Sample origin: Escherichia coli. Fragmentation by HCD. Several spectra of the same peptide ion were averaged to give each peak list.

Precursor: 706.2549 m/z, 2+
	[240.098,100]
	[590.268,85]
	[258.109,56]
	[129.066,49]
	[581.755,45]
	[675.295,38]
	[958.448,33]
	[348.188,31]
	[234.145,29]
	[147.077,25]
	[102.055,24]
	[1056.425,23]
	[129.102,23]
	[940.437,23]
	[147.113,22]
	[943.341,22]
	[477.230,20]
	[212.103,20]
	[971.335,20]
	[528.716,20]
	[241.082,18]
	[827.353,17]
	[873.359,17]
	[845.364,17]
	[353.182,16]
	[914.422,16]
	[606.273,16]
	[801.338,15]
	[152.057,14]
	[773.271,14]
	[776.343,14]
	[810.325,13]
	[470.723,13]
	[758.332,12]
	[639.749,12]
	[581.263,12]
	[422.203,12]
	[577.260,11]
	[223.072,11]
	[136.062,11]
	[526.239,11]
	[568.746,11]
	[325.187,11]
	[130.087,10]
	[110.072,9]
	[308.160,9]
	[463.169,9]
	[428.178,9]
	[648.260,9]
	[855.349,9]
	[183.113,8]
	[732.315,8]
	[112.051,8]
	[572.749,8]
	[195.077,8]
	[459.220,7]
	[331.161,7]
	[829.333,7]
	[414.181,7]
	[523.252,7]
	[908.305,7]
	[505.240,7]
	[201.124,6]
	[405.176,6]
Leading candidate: EQLS(+79.97)TS(+79.97)EENSK
Probability correct: 95%
Not ruled out: none found
Share of listed intensity explained: 43%
Assignments:
102.06 → a1
129.10 → y1-H2O
130.09 → y1-NH3
147.11 → y1
234.15 → y2
240.10 → b2-H2O
241.08 → b2-NH3
258.11 → b2
331.16 → y3-NH3
348.19 → y3
353.18 → b3-H2O
459.22 → y4-H2O
477.23 → y4
528.72 → y9-H3PO4(2+)
606.27 → y5
675.30 → y6-H3PO4
773.27 → y6
776.34 → y7-H3PO4
943.34 → y8-H3PO4
1056.43 → y9-H3PO4